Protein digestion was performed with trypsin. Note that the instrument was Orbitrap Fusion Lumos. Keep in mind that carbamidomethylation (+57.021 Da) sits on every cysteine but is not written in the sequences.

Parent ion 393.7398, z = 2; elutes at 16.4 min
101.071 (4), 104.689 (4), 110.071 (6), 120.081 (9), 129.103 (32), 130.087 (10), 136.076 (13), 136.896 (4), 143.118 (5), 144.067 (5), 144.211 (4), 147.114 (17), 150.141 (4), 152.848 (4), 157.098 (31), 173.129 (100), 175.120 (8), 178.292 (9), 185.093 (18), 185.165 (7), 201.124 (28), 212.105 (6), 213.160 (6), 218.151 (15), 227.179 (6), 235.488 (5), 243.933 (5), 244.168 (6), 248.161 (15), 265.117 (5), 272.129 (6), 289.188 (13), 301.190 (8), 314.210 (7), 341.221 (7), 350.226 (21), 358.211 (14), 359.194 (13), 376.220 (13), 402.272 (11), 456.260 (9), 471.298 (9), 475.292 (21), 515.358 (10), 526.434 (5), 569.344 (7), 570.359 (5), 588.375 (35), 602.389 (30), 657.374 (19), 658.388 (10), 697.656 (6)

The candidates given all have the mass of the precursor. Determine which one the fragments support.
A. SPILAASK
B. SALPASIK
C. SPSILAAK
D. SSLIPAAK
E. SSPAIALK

Answer: C (SPSILAAK). Matched b and y fragment ions: 5 for A, 2 for B, 9 for C, 4 for D and 4 for E.

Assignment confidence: very high
Assigned peaks: 129.103 is y1-H2O | 130.087 is y1-NH3 | 147.114 is y1 | 157.098 is a2 | 185.093 is b2 | 201.124 is y2-NH3 | 218.151 is y2 | 272.129 is b3 | 289.188 is y3 | 314.210 is int(SIL) | 341.221 is y7-H2O²⁺ | 350.226 is y7²⁺ | 402.272 is y4 | 515.358 is y5 | 602.389 is y6